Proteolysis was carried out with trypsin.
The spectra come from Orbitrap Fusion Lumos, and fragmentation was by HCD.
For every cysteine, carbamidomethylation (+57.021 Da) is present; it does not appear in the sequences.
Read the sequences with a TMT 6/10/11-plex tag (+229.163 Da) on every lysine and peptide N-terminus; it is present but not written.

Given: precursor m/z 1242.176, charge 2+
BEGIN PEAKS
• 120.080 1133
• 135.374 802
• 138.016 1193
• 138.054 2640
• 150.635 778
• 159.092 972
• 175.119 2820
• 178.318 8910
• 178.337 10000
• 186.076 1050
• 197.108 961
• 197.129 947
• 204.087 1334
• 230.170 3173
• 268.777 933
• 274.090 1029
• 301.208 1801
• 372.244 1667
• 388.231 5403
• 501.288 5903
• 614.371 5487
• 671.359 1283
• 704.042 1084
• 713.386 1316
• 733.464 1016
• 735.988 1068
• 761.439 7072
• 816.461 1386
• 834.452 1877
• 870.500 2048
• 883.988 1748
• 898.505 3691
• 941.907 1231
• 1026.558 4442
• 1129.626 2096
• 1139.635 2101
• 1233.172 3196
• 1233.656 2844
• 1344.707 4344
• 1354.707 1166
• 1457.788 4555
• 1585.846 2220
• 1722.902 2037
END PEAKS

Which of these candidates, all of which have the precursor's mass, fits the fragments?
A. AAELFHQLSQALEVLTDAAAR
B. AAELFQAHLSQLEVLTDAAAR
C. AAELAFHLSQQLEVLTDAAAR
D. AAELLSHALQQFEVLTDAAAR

A, namely AAELFHQLSQALEVLTDAAAR. Matches among the b and y ions: 19 for A, 12 for B, 10 for C and 9 for D.

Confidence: high
Marked peaks: y(1) (175.12); y(4) (388.23); y(8) (816.46); y(11) (1129.63); y(13) (1344.71); y(14) (1457.79); y(15) (1585.85); y(16) (1722.90); b(1) (301.21); b(2) (372.24); b(3) (501.29); b(4) (614.37); b(5) (761.44); b(6) (898.51); b(7) (1026.56); b(8) (1139.64); b(11)++ (713.39); b(13)++ (834.45); b(14)++ (883.99); a(6) (870.50); p-H2O++ (1233.17); p-NH3++ (1233.66); immonium F (120.08); tag ion (230.17)